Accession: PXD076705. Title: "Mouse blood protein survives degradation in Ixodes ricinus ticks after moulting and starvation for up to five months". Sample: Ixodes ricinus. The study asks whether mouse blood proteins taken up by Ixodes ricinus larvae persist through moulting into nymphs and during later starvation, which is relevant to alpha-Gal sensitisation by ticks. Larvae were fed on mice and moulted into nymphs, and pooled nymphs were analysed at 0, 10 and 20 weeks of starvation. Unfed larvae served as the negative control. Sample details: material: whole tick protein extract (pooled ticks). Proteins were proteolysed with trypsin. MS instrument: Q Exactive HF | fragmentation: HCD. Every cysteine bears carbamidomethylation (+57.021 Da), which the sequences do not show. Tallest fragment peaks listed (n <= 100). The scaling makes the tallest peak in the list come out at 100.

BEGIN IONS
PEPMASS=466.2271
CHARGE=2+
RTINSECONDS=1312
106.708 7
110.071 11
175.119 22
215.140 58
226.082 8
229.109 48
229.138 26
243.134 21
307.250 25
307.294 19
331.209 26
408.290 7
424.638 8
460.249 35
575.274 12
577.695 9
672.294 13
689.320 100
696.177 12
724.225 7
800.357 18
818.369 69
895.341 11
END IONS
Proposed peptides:
1. IENDEGVR [secure, 99%]
Modifications: none
Explained intensity: 65%
Cleavages seen: 6 of 7
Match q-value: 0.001
Precursor neutral mass: 930.440 Da
Order not fixed by the main ion series: G6-V7
Peak identities: y1 = 175.119; a2 = 215.140; b2 = 243.134; y3 = 331.209; y4 = 460.249; y5 = 575.274; y6-17 = 672.294; y6 = 689.320; y7-18 = 800.357; y7 = 818.369